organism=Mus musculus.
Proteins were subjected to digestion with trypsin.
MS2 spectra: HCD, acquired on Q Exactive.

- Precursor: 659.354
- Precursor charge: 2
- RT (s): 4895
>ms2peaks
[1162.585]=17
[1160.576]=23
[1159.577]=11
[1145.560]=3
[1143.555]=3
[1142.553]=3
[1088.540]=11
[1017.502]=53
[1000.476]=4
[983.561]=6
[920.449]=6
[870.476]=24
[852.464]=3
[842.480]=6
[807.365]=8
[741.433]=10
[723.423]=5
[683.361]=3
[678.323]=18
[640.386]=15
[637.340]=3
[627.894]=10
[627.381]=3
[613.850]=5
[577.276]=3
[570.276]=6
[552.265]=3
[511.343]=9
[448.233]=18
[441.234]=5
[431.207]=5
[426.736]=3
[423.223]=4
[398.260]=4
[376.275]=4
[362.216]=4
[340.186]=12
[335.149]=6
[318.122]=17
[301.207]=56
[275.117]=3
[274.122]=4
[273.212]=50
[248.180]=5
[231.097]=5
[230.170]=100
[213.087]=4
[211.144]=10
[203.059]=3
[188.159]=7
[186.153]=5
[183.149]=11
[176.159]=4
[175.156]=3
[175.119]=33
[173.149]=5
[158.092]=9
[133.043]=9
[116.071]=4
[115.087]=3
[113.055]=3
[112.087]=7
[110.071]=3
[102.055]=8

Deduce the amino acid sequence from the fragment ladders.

Precursor m/z 659.354, charge 2+, neutral mass 1316.693 Da.

y ladder, starting at 19.018 for water plus a proton, read from the C-terminus:
y1 175.119: +156.101 = R
y2 335.149: +160.030 = C(+57.02)
y3 448.233: +113.084 = L/I
y4 577.276: +129.043 = E
y5 678.323: +101.047 = T
y6 807.365: +129.042 = E
y7 920.449: +113.084 = L/I
y8 1017.502: +97.053 = P
Between the last y ion and the whole peptide (MH+): 300.20 = A with the terminal +229.16

b ions, from the N-terminus, starting at a proton (1.007):
b1 301.207: +300.200 = A with the terminal +229.16
b2 398.260: +97.053 = P
b3 511.343: +113.083 = L/I
b4 640.386: +129.043 = E
b5 741.433: +101.047 = T
b6 870.476: +129.043 = E
b7 983.561: +113.085 = L/I
Taking water and the last b ion from MH+ leaves 316.13 = possibly C(+57.02) + R (order not shown)

The match is (tmt)-APLETELC(cam)R (calculated mass 1316.696 Da). The masses do not tell L from I, so that choice is not read from the ladders.

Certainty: 99%
Ions assigned: 102.055 imm(E); 112.087 imm(R-NH3); 133.043 imm(C(cam)); 158.092 y1-NH3; 175.119 y1; 183.149 internal-PL-CO; 211.144 internal-PL; 213.087 internal-ET-H2O; 230.170 tag ion; 231.097 internal-ET; 273.212 a1; 274.122 internal-LC(cam); 301.207 b1; 318.122 y2-NH3; 335.149 y2; 340.186 internal-PLE; 398.260 b2; 431.207 y3-NH3; 441.234 internal-PLET; 448.233 y3; 511.343 b3; 570.276 internal-PLETE; 577.276 y4; 640.386 b4; 678.323 y5; 683.361 internal-PLETEL; 723.423 b5-H2O; 741.433 b5; 807.365 y6; 842.480 a6; 852.464 b6-H2O; 870.476 b6; 920.449 y7; 983.561 b7; 1000.476 y8-NH3; 1017.502 y8